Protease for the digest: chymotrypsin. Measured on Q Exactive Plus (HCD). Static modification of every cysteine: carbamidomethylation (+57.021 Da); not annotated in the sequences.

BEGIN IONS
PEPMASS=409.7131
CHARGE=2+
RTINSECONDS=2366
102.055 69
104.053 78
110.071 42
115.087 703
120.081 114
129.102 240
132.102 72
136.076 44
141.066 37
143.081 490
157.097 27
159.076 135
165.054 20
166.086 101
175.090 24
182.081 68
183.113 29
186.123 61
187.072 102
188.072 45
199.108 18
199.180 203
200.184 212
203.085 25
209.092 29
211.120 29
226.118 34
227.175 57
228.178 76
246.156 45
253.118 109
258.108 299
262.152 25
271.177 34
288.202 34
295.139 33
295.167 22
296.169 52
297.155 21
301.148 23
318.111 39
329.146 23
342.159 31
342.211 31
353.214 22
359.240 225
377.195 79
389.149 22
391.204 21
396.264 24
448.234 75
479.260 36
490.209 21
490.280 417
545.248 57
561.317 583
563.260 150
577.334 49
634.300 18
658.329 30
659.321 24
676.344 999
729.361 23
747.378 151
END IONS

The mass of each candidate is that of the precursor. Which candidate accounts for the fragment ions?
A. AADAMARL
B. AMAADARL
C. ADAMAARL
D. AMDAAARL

Option: A; peptide: AADAMARL. Matched b and y fragment ions: 10 for A, 5 for B, 8 for C and 7 for D.

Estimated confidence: 0.99
Ions assigned:
104.053 imm. M
115.087 a2
132.102 y1
143.081 b2
159.076 int. AD-CO
175.090 int. AM-CO
187.072 int. AD
203.085 int. AM
258.108 b3
271.177 y2-NH3
288.202 y2
301.148 a4
318.111 int. DAM
329.146 b4
342.211 y3-NH3
359.240 y3
389.149 int. ADAM
490.280 y4
561.317 y5
658.329 y6-H2O
659.321 y6-NH3
676.344 y6
747.378 y7